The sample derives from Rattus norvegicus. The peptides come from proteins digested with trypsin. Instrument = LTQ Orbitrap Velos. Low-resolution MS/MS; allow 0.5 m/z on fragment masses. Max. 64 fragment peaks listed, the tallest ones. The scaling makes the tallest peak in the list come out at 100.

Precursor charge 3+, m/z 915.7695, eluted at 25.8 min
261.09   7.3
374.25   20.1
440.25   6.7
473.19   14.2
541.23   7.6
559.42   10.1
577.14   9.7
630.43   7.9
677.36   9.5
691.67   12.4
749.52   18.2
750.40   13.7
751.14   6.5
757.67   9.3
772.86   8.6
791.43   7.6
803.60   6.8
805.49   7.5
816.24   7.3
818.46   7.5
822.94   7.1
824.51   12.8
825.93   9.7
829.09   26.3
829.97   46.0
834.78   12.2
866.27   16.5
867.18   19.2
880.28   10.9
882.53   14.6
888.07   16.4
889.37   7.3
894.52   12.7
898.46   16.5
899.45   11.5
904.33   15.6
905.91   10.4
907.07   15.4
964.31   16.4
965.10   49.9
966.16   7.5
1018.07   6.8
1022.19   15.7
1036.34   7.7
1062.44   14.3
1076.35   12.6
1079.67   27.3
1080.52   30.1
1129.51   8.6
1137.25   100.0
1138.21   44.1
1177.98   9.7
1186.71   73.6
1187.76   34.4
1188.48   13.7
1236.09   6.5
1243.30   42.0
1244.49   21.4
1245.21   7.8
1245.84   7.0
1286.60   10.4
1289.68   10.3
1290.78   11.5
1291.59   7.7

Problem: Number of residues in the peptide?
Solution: The peptide is 24 residues long.

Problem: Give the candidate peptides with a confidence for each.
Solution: MEIVDDDVPSFHAHGYQEKVSSVR (99%)

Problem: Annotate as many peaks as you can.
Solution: b2 = 261.09, b3 = 374.25, b4 = 473.19, y10^2 = 577.14, y13^2 = 749.52, y21^3 = 791.43, b7 = 818.46, y14^2 = 822.94, b15^2 = 825.93, y15^2 or y23-H2O^3 = 866.27, a8 = 889.37, b16-H2O^2 = 898.46, y17^2 = 964.31, y18^2 = 1022.19, b18^2 = 1036.34, y19^2 = 1079.67, y20^2 = 1137.25, y21^2 = 1186.71, y22^2 = 1243.30, y11 = 1289.68

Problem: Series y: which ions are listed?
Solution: y10, y11, y13, y14, y17, y18, y19, y20, y21 and y22.

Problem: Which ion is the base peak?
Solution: m/z 1137.25: y20^2, the last 20 residues (DDDVPSFHAHGYQEKVSSVR), charge 2+.

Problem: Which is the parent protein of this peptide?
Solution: Beta-crystallin B2 (Crybb2, P62697), residues 122 to 145.